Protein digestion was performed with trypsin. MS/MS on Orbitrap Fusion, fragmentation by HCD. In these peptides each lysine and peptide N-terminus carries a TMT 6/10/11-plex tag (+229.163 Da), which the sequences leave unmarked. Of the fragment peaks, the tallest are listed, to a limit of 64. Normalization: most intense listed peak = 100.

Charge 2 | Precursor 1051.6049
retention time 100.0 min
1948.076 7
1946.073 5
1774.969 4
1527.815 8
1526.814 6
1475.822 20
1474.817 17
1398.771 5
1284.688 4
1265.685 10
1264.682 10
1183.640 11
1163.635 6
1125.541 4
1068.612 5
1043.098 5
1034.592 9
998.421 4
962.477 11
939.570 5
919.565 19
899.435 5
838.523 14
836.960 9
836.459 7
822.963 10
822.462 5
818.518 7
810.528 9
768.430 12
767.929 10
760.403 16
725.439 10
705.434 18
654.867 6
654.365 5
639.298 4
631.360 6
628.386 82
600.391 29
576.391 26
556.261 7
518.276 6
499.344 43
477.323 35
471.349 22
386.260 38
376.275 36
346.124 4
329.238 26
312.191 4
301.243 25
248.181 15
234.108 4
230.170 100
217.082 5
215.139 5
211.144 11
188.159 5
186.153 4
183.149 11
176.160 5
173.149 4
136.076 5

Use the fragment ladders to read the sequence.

Since the precursor at m/z 1051.6049 has charge 2+, its neutral mass is 2101.195 Da.

Stepping through the y ions from the C-terminus, beginning from water plus a proton (19.018):
y1 376.275: +357.257 = K(+229.16)
y2 477.323: +101.048 = T
y3 576.391: +99.068 = V
y4 705.434: +129.043 = E
y5 818.518: +113.084 = L/I
y6 919.565: +101.047 = T
y7 1034.592: +115.027 = D
y8 1163.635: +129.043 = E
y9 1264.682: +101.047 = T
y11 1474.817: +210.135 = a gap (could be L/I + P, in either order)
Remaining mass between the last y ion and MH+: 627.39 = an unresolved gap

The b ladder begins at 1.007 (a proton) and is read from the N-terminus:
b1 329.238: +328.231 = V with the terminal +229.16
b2 386.260: +57.022 = G
b3 499.344: +113.084 = L/I
b4 628.386: +129.042 = E
b5 725.439: +97.053 = P
b6 838.523: +113.084 = L/I
b7 939.570: +101.047 = T
b8 1068.612: +129.042 = E
b9 1183.640: +115.028 = D
b10 1284.688: +101.048 = T
b12 1526.814: +242.126 = a gap (could be E + L/I, in either order)
Beyond the last b ion, up to the whole peptide (MH+, less water): 557.38 = an unresolved gap

Peptide matched to the spectrum: VGLEPITEDTLEVTK, computed mass 2101.192 Da. The masses do not tell L from I, so that choice is not read from the ladders.

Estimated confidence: confident
Identified fragments: 376.275 y1 | 477.323 y2 | 576.391 y3 | 705.434 y4 | 818.518 y5 | 919.565 y6 | 1034.592 y7 | 1163.635 y8 | 1264.682 y9 | 1474.817 y11 | 329.238 b1 | 386.260 b2 | 499.344 b3 | 628.386 b4 | 725.439 b5 | 838.523 b6 | 939.570 b7 | 1068.612 b8 | 1183.640 b9 | 1284.688 b10 | 1526.814 b12 | 301.243 a1 | 471.349 a3 | 600.391 a4 | 810.528 a6 | 1043.098 precursor-NH3^2 | 183.149 int. PI-CO | 211.144 int. PI | 215.139 int. IT | 217.082 int. DT | 312.191 int. PIT | 346.124 int. TED | 556.261 int. PITED | 230.170 tag ion | 1265.685 y9 M+1 | 1475.822 y11 M+1 | 1527.815 b12 M+1